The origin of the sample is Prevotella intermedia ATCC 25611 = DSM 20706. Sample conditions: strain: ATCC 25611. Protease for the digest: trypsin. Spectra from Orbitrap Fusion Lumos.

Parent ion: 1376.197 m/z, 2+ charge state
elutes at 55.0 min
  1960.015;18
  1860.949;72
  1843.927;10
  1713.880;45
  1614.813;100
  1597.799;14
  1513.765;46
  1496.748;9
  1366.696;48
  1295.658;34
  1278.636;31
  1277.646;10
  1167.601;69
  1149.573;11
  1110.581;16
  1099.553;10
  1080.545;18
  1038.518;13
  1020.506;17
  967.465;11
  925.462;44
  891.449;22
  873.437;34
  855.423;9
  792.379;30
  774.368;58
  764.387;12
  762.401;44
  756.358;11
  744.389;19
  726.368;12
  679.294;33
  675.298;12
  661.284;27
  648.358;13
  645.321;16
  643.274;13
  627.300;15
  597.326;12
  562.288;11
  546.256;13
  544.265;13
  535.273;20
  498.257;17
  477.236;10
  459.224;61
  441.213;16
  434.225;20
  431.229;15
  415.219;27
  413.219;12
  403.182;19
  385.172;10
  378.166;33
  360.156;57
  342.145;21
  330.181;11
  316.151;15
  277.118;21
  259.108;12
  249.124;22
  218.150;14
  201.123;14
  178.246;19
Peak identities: 218.15 y2 | 434.23 y4 | 535.27 y5 | 648.36 y6 | 762.40 y7 | 925.46 y8 | 1110.58 y9 | 1167.60 y10 | 1295.66 y11 | 1366.70 y12 | 1513.77 y13 | 1614.81 y14 | 1713.88 y15 | 1860.95 y16 | 1960.02 y17 | 277.12 b2 | 378.17 b3 | 477.24 b4 | 679.29 b6 | 792.38 b7 | 891.45 b8 | 1038.52 b9 | 201.12 y2-NH3 | 744.39 y7-H2O | 1277.65 y11-H2O | 1278.64 y11-NH3 | 1496.75 y13-NH3 | 1597.80 y14-NH3 | 1843.93 y16-NH3 | 259.11 b2-H2O | 360.16 b3-H2O | 459.22 b4-H2O | 546.26 b5-H2O | 661.28 b6-H2O | 774.37 b7-H2O | 873.44 b8-H2O | 1020.51 b9-H2O | 249.12 a2 | 764.39 a7 | 316.15 internal-SDL | 403.18 internal-TVSD | 415.22 internal-VSDL
Assignment: EFTVSDLVFVTFAQGK(+57.02)YNLTSEAK (prob. 90%)
Intensity explained: 81%
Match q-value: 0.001
Neutral mass: 2750.379 Da
Order not fixed by the main ion series: E1-F2, S5-D6, S21-E22, A23-K24